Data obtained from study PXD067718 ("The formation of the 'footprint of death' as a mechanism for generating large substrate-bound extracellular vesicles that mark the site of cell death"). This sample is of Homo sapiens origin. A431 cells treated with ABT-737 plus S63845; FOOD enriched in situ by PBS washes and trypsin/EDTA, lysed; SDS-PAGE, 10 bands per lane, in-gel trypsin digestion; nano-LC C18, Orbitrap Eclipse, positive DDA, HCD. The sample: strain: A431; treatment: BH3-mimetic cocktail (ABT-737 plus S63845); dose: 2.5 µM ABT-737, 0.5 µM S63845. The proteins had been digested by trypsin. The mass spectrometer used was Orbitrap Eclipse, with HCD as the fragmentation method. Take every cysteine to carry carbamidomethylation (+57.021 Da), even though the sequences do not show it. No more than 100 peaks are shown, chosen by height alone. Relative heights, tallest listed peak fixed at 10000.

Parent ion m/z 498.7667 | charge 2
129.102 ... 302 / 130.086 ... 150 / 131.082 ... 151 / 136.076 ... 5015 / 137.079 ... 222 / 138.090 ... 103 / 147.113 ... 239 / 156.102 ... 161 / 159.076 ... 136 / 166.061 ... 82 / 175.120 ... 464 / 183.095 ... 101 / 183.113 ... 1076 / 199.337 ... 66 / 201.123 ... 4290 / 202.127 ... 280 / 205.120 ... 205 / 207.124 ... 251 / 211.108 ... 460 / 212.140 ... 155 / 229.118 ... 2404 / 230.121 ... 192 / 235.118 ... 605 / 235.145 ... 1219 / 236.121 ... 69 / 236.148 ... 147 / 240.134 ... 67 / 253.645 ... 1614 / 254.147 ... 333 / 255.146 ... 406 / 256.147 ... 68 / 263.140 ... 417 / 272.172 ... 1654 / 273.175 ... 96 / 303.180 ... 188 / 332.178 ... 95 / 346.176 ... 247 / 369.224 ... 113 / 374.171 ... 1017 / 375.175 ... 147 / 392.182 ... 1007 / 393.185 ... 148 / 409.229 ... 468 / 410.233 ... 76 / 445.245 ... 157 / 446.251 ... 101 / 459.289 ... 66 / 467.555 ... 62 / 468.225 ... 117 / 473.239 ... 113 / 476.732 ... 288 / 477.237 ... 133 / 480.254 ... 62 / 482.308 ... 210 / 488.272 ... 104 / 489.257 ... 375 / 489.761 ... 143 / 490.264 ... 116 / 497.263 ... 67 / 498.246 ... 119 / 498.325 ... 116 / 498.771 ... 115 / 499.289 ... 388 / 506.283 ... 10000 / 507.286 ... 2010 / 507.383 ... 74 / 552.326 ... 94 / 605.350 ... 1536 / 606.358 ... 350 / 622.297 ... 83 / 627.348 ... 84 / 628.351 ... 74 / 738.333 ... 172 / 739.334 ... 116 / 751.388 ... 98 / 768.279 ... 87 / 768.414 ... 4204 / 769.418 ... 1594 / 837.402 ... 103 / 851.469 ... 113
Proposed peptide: EVYVPHPR 0.99
Modified residues: none | Chemical formula: C46H69N13O12 | Calculated monoisotopic mass: 995.5189 Da | Cleavages seen: 6 of 7 | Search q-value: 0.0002 | From protein: Large ribosomal subunit protein bL27m (MRPL27, Q9P0M9) | Protein positions: 102-109 | Organism: Homo sapiens
What each peak is: y1 = 175.120; y2 = 272.172; y3 = 409.229; y4 = 506.283; y4++ = 253.645; y5 = 605.350; y5++ = 303.180; y6 = 768.414; b2 = 229.118; b3 = 392.182; y2-NH3 = 255.146; y4-H2O = 488.272; y4-NH3 = 489.257; y6-NH3 = 751.388; b2-H2O = 211.108; b3-H2O = 374.171; b4-H2O = 473.239; a2 = 201.123; int(PH-CO) = 207.124; int(PH) = 235.118; int(VY-CO) = 235.145; int(VY) = 263.140; imm. Y = 136.076; imm. Y iso1 = 137.079; a2 iso1 = 202.127; b2 iso1 = 230.121; int(PH) iso1 = 236.121; int(VY-CO) iso1 = 236.148; y4++ iso1 = 254.147; y2 iso1 = 273.175; b3-H2O iso1 = 375.175; b3 iso1 = 393.185; y3 iso1 = 410.233; y4-NH3 iso1 = 490.264; y4 iso1 = 507.286; y5 iso1 = 606.358; y6 iso1 = 769.418